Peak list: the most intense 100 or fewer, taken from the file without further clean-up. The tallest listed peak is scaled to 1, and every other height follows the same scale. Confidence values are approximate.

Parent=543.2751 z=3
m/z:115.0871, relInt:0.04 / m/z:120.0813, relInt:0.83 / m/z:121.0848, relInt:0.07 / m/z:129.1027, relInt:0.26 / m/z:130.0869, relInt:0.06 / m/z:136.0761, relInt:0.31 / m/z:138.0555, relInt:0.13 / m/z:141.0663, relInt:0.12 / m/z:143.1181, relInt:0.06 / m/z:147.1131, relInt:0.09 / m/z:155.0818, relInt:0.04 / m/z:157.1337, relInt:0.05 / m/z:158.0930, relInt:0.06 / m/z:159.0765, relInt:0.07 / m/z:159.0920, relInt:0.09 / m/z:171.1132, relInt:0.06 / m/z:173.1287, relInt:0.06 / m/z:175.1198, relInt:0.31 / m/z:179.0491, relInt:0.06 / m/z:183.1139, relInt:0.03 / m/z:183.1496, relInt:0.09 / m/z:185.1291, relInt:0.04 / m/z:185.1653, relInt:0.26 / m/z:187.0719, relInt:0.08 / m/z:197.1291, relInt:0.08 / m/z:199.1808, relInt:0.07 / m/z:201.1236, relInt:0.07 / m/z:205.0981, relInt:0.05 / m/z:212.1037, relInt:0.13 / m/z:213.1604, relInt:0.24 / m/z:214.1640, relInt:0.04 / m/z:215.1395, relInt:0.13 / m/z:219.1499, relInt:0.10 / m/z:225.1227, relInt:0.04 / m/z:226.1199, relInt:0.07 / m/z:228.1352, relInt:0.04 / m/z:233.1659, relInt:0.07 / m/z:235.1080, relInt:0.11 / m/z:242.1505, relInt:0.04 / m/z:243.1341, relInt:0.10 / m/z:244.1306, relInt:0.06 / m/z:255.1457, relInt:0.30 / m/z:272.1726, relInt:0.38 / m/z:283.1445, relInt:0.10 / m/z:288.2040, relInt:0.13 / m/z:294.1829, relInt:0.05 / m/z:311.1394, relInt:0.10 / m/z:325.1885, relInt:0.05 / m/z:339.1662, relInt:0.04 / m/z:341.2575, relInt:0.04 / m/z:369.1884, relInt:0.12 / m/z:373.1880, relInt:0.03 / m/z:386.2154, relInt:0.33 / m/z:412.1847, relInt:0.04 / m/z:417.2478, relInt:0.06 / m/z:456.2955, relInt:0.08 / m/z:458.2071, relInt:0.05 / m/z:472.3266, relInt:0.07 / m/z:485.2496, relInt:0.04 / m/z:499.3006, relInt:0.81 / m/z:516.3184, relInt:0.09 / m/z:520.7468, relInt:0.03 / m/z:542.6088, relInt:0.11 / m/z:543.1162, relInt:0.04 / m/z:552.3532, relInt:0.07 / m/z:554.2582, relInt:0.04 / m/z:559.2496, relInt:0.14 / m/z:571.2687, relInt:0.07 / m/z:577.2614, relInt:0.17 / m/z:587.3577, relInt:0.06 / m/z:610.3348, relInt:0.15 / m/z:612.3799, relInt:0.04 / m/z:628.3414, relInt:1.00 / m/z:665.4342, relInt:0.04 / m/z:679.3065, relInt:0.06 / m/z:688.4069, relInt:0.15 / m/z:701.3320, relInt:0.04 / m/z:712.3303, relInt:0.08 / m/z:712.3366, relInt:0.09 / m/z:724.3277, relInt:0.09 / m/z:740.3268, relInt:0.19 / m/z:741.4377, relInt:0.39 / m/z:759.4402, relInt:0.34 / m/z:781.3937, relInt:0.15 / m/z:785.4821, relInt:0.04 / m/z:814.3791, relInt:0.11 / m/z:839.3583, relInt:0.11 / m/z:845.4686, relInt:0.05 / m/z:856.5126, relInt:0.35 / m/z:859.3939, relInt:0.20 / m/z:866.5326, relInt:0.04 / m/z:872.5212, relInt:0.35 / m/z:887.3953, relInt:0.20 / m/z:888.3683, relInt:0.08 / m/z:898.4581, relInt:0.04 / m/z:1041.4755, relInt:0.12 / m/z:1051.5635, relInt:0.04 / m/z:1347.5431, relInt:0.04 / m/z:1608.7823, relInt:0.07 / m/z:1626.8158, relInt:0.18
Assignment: ADDKFYFLELNPR
Conf.: secure, 99%
Chemical formula: C76H110N18O22
Error: -0.5 ppm
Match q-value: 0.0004
Protein match: Biotin carboxylase (SMACR_09567, A0A8S8ZG96)
Residues: 363-375
Organism: Sordaria macrospora
Observed mass: 1626.803 Da
Cleavage: one end was not made by the enzyme
Order not shown by the fragments: A1-D2, D3-F5
Fragment assignments:
120.0813: immonium F
121.0848: immonium F iso1
136.0761: immonium Y
158.0930: y(1)-NH3
159.0765: a(2)
175.1198: y(1)
187.0719: b(2)
212.1037: internal NP
215.1395: internal LE-CO
225.1227: internal LE-H2O
228.1352: internal LN
243.1341: internal LE
244.1306: internal DK
255.1457: y(2)-NH3
272.1726: y(2)
283.1445: internal FY-CO
311.1394: internal FY
325.1885: internal LNP
369.1884: y(3)-NH3
386.2154: y(3)
412.1847: b(4)-H2O
458.2071: internal FYF
499.3006: y(4)
554.2582: internal DKFY
559.2496: b(5)-H2O
577.2614: b(5)
610.3348: y(5)-H2O
628.3414: y(5)
712.3303: a(6)
740.3268: b(6)
887.3953: b(7)
1051.5635: y(8)

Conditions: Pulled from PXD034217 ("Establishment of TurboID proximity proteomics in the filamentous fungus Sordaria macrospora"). Species sampled: Sordaria macrospora. Experimental condition: material: mycelium; medium: Sordaria Westergaard's medium with 50 nM biotin and 40 mg/L arginine; time: 4 days growth; treatment: biotin boost 10 µM, 30 min; extract: biotin affinity purification (Strep-Tactin). Proteins were cut into peptides with trypsin. Measured on Q Exactive HF. Processing: isotope clusters collapsed and converted to charge 1; other peaks left as measured.